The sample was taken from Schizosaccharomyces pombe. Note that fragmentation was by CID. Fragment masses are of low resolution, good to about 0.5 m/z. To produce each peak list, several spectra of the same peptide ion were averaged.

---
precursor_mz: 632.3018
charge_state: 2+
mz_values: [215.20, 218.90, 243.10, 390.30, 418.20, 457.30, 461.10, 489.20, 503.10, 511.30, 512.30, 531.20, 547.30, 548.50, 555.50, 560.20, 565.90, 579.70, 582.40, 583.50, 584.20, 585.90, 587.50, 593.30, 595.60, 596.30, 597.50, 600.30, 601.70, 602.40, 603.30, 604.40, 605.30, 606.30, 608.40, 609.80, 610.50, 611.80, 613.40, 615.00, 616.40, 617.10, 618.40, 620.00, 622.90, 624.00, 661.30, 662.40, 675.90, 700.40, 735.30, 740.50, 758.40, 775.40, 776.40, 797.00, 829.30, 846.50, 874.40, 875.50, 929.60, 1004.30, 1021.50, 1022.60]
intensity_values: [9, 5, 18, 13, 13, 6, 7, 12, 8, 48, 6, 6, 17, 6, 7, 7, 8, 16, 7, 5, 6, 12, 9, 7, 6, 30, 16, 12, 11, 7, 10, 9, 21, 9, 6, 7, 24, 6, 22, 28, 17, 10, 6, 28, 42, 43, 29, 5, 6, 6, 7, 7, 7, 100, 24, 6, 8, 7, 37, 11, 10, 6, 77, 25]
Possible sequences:
1. IEFVNNENER | 0.99
Mods: none | Monoisotopic mass: 1262.5891 Da | Bond coverage: 6 of 9 | Source protein: Pre-mRNA-splicing factor prp1 (prp1, Q12381) | Species: Schizosaccharomyces pombe | Residues the ladder does not order: I1-E2, N8-R10
Assigned peaks: 215.20 a(2), 243.10 b(2), 390.30 b(3), 418.20 y(3), 489.20 b(4), 511.30 y(8)(2+), 547.30 y(4), 603.30 b(5), 622.90 precursor-H2O(2+), 661.30 y(5), 662.40 y(5)+i, 700.40 b(6)-NH3, 758.40 y(6)-NH3, 775.40 y(6), 776.40 y(6)+i, 829.30 b(7)-NH3, 846.50 b(7), 874.40 y(7), 875.50 y(7)+i, 1021.50 y(8), 1022.60 y(8)+i